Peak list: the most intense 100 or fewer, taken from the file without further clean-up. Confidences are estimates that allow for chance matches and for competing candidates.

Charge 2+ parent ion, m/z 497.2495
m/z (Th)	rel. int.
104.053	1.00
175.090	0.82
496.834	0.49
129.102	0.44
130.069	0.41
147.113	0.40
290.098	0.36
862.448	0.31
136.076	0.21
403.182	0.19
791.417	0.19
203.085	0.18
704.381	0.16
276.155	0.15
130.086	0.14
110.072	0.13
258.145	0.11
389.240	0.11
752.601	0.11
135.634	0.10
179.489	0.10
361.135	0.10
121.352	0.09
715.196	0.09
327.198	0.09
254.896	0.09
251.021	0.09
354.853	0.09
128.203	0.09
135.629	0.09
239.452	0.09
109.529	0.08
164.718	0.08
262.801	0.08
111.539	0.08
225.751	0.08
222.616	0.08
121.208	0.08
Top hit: MASSDLLEK
Assignment confidence: firm
Also possible: none
Mods: none
Error: -0.4 ppm
Explained intensity: 61%
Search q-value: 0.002
Organism: Mus musculus
Annotated peaks: M immonium 104.053, y1-H2O 129.102, y1-NH3 130.086, y1 147.113, a2 175.090, b2 203.085, y2-H2O 258.145, y2 276.155, internal-SSD 290.098, internal-ASSD 361.135, y3 389.240, internal-SSDL 403.182, y6 704.381, y7 791.417, y8 862.448

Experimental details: The sample derives from Mus musculus. Conditions of this sample: fraction: SAX fraction pH 3. Cleaved with trypsin. For these spectra the fragmentation method was HCD.